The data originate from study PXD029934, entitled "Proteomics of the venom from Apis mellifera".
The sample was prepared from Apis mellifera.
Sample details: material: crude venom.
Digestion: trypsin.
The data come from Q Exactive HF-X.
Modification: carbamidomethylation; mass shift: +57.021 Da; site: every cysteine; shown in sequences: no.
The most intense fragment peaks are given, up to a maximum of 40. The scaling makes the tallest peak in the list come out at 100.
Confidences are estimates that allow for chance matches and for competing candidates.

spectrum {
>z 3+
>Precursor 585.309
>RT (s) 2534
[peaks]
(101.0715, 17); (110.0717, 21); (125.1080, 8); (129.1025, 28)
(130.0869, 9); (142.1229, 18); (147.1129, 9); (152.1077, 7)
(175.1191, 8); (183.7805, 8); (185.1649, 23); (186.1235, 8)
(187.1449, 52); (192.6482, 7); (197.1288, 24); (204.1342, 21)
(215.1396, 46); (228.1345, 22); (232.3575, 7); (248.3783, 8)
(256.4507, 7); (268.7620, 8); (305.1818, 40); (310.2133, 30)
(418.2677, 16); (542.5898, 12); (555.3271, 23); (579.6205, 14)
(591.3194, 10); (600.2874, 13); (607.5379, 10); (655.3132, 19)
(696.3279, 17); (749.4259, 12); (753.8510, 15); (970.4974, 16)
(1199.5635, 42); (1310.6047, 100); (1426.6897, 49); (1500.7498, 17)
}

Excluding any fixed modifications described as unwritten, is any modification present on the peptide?
Modifications to report: none.

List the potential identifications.
- LTIVQNDDNSVHITGK (confidence 99%)

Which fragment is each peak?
[(101.0715, "immonium Q"), (110.0717, "immonium H"), (129.1025, "y_1-18"), (130.0869, "y_1-17"), (147.1129, "y_1"), (186.1235, "y_2-18"), (187.1449, "a_2"), (197.1288, "b_2-18"), (204.1342, "y_2"), (215.1396, "b_2"), (228.1345, "internal VQ"), (305.1818, "y_3"), (310.2133, "b_3-18"), (418.2677, "y_4"), (555.3271, "y_5"), (600.2874, "y_11^2+"), (655.3132, "y_12-18^2+"), (970.4974, "y_9"), (1199.5635, "y_11"), (1310.6047, "y_12-17"), (1426.6897, "y_13")]

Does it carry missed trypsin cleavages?
No missed cleavages.

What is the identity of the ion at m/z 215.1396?
m/z 215.1396 is labelled b_2, which refers to the first 2 residues (LT), charge 1+.

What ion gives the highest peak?
m/z 1310.6047 is y_12-17: the last 12 residues (QNDDNSVHITGK), charge 1+ after loss of ammonia.

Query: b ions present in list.
b2.